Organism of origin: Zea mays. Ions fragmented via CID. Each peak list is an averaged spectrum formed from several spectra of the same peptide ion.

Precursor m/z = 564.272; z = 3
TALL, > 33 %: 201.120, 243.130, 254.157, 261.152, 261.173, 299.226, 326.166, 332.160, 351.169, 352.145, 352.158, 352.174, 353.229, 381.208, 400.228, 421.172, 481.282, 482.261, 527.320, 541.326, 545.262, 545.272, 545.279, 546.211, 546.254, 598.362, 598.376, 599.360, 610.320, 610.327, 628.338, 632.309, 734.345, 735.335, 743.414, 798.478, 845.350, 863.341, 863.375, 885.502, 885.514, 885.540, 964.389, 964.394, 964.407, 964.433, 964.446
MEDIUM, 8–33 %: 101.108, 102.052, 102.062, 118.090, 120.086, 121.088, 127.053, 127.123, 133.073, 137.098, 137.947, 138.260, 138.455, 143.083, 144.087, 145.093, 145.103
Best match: TVGAVAEVTEEEAEEK (high, 90%)
Monoisotopic mass: 1689.7945 Da | Share of listed intensity explained: 17% | Bonds covered: 6 of 15 | Stretches of unproven order: T1-V2, G3-V5, A6-E7, E11-K16
Marked peaks: 628.338 = b7, 863.375 = y7, 201.120 = b2, 481.282 = b6-18, 610.320 = b7-18, 632.309 = y11^2+, 734.345 = y6, 845.350 = y7-18, 964.407 = y8, 101.108 = imm K